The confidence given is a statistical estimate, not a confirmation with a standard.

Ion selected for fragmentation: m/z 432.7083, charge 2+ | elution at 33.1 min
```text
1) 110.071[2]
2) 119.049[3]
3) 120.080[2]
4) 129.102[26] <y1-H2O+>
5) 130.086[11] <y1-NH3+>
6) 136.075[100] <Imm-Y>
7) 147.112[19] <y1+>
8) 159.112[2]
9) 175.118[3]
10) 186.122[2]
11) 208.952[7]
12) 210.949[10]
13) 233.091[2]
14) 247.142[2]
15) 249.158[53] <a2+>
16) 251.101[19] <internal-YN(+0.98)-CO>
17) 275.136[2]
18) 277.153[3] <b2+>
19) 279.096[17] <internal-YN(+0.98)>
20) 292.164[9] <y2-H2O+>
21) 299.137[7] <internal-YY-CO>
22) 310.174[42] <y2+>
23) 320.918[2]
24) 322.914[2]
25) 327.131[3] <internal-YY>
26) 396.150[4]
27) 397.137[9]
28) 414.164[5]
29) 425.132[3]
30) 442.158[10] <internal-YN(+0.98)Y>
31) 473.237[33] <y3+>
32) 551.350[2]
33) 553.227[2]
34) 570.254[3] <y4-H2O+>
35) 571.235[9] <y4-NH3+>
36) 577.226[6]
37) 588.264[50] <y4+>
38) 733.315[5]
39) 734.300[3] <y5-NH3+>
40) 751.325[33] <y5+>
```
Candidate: IYN(+0.98)YYK
Chance of being right: 99%
Runners-up: -
Elemental formula: C43H57N7O12 | Bond coverage: 5 of 5 | Taxon: Homo sapiens | Order taken from the database: none

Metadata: Organism(s): Homo sapiens. Proteolysis: trypsin. Fragmentation technique: HCD.